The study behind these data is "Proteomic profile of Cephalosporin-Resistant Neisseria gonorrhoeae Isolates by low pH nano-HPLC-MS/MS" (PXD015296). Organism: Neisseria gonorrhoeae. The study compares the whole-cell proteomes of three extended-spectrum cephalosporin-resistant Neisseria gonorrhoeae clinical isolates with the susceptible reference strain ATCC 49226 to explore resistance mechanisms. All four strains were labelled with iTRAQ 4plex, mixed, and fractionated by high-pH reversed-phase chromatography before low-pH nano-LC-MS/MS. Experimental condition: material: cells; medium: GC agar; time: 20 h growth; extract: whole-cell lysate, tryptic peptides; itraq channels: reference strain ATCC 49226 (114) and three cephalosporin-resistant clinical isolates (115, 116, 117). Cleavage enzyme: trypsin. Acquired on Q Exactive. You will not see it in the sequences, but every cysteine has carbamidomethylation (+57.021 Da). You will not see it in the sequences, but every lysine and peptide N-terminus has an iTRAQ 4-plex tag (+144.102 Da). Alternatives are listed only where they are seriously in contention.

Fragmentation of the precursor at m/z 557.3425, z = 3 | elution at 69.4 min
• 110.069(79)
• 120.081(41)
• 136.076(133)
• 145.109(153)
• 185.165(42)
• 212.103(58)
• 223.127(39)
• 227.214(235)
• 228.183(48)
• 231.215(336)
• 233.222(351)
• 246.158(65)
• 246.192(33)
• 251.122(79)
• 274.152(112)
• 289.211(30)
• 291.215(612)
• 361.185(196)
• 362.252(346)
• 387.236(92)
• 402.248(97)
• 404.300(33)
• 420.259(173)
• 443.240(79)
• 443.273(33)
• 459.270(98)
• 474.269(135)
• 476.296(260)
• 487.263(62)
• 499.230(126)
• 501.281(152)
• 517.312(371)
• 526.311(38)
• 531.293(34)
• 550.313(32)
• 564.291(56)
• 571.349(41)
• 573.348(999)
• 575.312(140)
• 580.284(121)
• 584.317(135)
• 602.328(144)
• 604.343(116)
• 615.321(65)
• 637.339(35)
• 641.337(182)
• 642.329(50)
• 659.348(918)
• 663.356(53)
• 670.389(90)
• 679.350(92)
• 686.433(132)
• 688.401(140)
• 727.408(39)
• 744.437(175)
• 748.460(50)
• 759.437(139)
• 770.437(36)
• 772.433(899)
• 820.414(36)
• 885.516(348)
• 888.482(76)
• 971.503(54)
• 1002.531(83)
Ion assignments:
- 291.22: y1 +K
- 362.25: y2 +A
- 476.30: y3 +N
- 573.35: y4 +P
- 686.43: y5 +L
- 274.15: b1 +E
- 387.24: b2 +I
- 501.28: b3 +N
- 602.33: b4 +T
- 659.35: b5 +G
- 772.43: b6 +I
- 885.52: b7 +L
- 459.27: y3-NH3
- 584.32: b4-H2O
- 641.34: b5-H2O
- 642.33: b5-NH3
- 246.16: a1
- 744.44: a6
- 212.10: internal PN
- 145.11: whole tag
Leading candidate: EINTGILVLPNAK [99%]
Formula: C70[13C]6H132N18[15N]2O21
Theoretical neutral mass: 1669.0018 Da
Bonds covered: 12 of 12
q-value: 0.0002
Observed mass: 1669.006 Da